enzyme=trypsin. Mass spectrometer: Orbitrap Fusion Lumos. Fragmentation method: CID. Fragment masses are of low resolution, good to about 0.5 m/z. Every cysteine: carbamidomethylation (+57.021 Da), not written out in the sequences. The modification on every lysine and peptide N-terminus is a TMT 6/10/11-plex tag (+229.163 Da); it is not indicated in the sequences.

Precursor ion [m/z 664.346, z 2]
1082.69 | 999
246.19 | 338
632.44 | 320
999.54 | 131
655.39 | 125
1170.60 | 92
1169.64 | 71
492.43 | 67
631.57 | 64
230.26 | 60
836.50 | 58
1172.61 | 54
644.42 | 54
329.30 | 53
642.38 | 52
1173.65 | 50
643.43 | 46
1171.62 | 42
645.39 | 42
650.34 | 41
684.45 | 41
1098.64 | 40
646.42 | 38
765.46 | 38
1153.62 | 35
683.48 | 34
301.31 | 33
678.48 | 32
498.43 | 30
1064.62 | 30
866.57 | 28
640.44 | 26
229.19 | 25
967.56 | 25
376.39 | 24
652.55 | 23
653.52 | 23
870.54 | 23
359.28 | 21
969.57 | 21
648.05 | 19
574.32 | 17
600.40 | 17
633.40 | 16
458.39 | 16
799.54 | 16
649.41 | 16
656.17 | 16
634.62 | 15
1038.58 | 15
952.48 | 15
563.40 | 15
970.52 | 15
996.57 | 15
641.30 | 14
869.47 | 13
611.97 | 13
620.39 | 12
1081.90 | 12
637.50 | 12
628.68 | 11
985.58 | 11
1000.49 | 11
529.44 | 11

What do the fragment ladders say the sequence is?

The precursor has m/z 664.346 and charge 2+, which gives a neutral mass of 1326.677 Da.

y series (read from the C-terminus; start 19.018, water plus a proton):
y2 246.19: +227.17 = maybe A + R, or L/I + N, or Q + V; order not shown
y 650.34: +404.15 = residues left unassigned
y 836.50: +186.16 = W
y 999.54: +163.04 = Y
Last y ion to MH+: 328.14 = V with the terminal +229.16

Starting from a proton (1.007), the b series reads from the N-terminus:
b1 329.30: +328.29 = V with the terminal +229.16
b2 492.43: +163.13 = Y
b3 678.48: +186.05 = W
b4 765.46: +86.98 = S
b5 866.57: +101.11 = T
b6 967.56: +100.99 = T
b7 1082.69: +115.13 = D
b8 1153.62: +70.93 = A
Spacing between the final b ion and MH+ minus water: 156.05 = R

Matched to VYWSTTDAR, 1326.677 Da calc.

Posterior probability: 0.99
Ion assignments: 1082.69 b(7), 246.19 y(2), 999.54 y(8), 655.39 precursor-H2O++, 492.43 b(2), 836.50 y(7), 329.30 b(1), 650.34 y(6), 765.46 b(4), 1153.62 b(8), 301.31 a(1), 678.48 b(3), 1064.62 b(7)-H2O, 866.57 b(5), 229.19 y(2)-NH3, 967.56 b(6), 1000.49 y(8) isotope